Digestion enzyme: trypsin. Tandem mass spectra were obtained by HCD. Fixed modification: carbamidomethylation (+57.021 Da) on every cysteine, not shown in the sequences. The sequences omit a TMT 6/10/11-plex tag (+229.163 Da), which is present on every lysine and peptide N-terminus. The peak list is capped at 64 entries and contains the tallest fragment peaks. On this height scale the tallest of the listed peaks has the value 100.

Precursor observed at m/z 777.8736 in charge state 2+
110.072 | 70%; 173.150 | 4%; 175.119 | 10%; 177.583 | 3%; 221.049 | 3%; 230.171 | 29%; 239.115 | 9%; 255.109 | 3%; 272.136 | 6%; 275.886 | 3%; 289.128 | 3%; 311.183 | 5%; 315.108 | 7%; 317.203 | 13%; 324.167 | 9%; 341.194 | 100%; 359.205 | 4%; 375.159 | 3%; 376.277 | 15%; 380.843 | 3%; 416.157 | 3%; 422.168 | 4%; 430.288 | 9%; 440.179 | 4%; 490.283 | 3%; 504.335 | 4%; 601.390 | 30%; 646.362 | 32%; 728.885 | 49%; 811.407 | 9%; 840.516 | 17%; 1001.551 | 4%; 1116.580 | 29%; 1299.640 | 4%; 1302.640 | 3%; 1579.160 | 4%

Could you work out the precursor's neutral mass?
Neutral mass = 2 × (m/z − 1.00728) = 1553.733 Da.

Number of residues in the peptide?
11 residues in total.

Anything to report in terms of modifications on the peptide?
Yes, specifically phosphorylation on S10.

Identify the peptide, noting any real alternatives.
SLTDLNQDPS(ph)R
Match confidence: very strong
Close rivals: none

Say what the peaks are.
y1 175.12, cleaved tag 230.17, b1 317.20, y3-H3PO4 341.19, b2 430.29, b4 646.36, precursor-H3PO4++ 728.89, y7-H3PO4 811.41, b7 1001.55, b8 1116.58

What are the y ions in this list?
y1.

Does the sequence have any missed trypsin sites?
The peptide contains none.